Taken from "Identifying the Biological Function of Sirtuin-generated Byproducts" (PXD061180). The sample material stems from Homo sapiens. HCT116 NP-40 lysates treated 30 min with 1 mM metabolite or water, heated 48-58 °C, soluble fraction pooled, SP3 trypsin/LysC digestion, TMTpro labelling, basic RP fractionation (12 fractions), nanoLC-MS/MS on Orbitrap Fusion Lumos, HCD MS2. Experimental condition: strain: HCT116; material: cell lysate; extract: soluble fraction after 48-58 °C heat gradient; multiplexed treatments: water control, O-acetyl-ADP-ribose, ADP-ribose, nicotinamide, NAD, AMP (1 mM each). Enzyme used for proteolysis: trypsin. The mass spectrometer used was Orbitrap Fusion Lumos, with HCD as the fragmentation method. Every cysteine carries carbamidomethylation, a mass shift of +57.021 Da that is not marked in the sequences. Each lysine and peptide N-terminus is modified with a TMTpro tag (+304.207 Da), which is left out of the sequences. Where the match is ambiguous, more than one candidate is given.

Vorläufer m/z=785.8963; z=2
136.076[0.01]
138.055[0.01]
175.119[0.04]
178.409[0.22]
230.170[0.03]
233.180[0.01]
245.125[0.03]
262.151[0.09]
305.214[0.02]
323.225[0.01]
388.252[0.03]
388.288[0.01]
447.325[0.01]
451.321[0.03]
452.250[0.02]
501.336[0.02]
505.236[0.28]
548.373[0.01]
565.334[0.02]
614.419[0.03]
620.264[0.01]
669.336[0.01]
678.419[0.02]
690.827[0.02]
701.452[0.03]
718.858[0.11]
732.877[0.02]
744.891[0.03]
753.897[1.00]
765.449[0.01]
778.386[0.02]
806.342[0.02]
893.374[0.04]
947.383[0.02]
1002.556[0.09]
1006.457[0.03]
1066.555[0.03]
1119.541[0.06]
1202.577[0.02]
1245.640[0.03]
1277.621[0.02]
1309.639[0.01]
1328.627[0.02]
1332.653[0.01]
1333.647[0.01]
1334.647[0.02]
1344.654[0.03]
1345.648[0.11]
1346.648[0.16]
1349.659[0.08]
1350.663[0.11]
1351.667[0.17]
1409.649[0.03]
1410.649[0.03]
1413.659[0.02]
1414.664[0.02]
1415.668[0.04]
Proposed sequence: M[Oxidation]LLSWDGGESR
How sure: 0.99
Alternatives: n/a
Calculated monoisotopic mass: 1569.7782 Da | Precursor mass error: -0.1 ppm | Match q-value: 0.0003 | Organism: Homo sapiens
Ion assignments: prec-CH4SO^2 753.897, y5 505.236, y2 262.151, b6-CH4SO 1002.556, y10 1119.541, y8 893.374, y1 175.119, y9 1006.457, b3-CH4SO 614.419, b9-CH4SO 1245.640, y2-NH3 245.125, b4-CH4SO 701.452, b6 1066.555, intact tag 305.214, b1 452.250, b2-CH4SO 501.336, b3 678.419, y7 806.342, b2 565.334, y6 620.264, b4 765.449, b9 1309.639